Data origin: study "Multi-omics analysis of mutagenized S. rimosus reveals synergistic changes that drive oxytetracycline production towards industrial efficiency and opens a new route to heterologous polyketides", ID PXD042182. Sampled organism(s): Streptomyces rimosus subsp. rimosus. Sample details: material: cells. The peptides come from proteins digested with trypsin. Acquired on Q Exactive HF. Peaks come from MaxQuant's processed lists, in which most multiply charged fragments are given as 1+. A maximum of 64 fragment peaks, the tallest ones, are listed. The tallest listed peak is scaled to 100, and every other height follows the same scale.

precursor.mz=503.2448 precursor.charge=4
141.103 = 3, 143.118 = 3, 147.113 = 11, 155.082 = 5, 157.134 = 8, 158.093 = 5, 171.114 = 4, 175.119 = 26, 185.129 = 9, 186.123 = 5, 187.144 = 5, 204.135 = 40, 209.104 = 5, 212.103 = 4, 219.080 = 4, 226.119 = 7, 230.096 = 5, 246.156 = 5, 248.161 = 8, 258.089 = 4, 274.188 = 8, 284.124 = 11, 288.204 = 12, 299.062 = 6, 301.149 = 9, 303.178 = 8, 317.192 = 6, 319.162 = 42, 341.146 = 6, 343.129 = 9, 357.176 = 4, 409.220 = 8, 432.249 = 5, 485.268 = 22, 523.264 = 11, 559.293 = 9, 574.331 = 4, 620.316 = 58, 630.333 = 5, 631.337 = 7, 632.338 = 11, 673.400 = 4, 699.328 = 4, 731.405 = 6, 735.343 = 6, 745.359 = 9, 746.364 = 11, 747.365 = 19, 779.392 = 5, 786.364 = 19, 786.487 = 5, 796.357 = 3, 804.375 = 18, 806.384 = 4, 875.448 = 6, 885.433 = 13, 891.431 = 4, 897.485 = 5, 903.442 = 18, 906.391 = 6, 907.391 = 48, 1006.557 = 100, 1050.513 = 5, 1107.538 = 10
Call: LHNHGSASVFGPADPNYAR
Confidence: confident
Modifications: none
Molecular formula: C88H128N28O27
Error: -0.1 ppm
Explained intensity: 32%
Cleavages seen: 11 of 18
Taxon: Streptomyces rimosus
Precursor neutral mass: 2008.950 Da
Order not shown by the fragments: L1-S8
Peak annotations: y1-NH3 = 158.093; y1 = 175.119; internal-GPA = 226.119; y2 = 246.156; internal-PAD = 284.124; internal-GPAD = 341.146; y3 = 409.220; y4 = 523.264; y5 = 620.316; b7-H2O = 699.328; y6 = 735.343; b8-H2O = 786.364; b8 = 804.375; y7 = 806.384; a9 = 875.448; b9-H2O = 885.433; b9 = 903.442; b10 = 1050.513; b11 = 1107.538